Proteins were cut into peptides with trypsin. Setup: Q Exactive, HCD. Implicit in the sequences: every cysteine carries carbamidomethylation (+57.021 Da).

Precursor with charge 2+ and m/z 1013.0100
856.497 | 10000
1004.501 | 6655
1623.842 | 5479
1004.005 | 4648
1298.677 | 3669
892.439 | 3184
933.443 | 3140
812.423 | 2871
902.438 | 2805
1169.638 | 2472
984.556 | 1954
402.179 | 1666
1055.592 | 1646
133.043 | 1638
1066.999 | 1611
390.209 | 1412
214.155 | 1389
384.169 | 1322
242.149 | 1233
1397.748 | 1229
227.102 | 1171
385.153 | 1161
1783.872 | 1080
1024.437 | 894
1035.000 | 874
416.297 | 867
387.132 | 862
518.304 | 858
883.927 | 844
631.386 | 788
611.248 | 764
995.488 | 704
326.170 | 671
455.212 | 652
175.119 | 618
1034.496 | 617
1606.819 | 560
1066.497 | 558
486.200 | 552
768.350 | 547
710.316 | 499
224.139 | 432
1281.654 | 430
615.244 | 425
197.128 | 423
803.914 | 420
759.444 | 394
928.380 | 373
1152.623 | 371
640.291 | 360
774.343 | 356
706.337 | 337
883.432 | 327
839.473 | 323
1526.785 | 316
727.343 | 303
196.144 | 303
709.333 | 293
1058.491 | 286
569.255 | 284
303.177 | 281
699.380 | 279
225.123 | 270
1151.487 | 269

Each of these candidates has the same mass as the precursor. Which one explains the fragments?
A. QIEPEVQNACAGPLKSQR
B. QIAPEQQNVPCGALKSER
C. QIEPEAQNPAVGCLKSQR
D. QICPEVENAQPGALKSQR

The answer is QICPEVENAQPGALKSQR, option D.

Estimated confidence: secure
Identified fragments:
175.119: y1
303.177: y2
390.209: y3
518.304: y4
631.386: y5
759.444: y7
856.497: y8
984.556: y9
1055.592: y10
1169.638: y11
1298.677: y12
1397.748: y13
699.380: y13²⁺
1526.785: y14
1623.842: y15
812.423: y15²⁺
1783.872: y16
892.439: y16²⁺
242.149: b2
402.179: b3
727.343: b6
839.473: y8-NH3
1281.654: y12-NH3
1606.819: y15-NH3
803.914: y15-NH3²⁺
883.432: y16-H2O²⁺
883.927: y16-NH3²⁺
224.139: b2-H2O
225.123: b2-NH3
384.169: b3-H2O
385.153: b3-NH3
611.248: b5-NH3
709.333: b6-H2O
710.316: b6-NH3
1024.437: b9-NH3
214.155: a2
1004.005: precursor-H2O²⁺
1004.501: precursor-NH3²⁺
227.102: PE internal
326.170: PEV internal
387.132: CPE internal
455.212: PEVE internal
486.200: CPEV internal
569.255: PEVEN internal
640.291: PEVENA internal
133.043: immonium C(cam)